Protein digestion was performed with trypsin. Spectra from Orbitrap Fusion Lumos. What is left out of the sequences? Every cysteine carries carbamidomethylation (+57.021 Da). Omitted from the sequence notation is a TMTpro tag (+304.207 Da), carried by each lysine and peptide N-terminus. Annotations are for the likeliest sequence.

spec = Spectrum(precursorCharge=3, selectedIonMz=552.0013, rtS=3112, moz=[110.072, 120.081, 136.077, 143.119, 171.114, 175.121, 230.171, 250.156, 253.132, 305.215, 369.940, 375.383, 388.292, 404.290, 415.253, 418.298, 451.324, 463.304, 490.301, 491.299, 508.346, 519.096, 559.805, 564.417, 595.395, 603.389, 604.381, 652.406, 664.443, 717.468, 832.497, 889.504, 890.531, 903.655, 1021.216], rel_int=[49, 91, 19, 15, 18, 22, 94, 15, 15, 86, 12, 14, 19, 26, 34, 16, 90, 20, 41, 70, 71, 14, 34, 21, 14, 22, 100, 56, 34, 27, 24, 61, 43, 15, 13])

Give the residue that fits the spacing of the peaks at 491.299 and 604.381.
Taking the difference yields 113.082, in agreement with leucine or isoleucine (L/I), residue mass 113.084.

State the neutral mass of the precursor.
1652.982 Da, where the mass equals 3 times (m/z − 1.00728).

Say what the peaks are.
451.32  y(1)
508.35  y(2)
652.41  y(4)
491.30  b(1)
604.38  b(2)
717.47  b(3)
832.50  b(4)
463.30  a(1)
305.22  intact tag

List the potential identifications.
WLLDGIGSGK [almost certain, 99%]

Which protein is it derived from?
Palmdelphin (Palmd, Q9JHU2), residues 50 to 59.

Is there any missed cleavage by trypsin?
It has none.

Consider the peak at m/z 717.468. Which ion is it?
m/z 717.468 is labelled b(3), which refers to the first 3 residues (WLL), charge 1+.

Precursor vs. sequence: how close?
The calculated m/z equals 551.9988; accordingly, the error equals +4.5 ppm.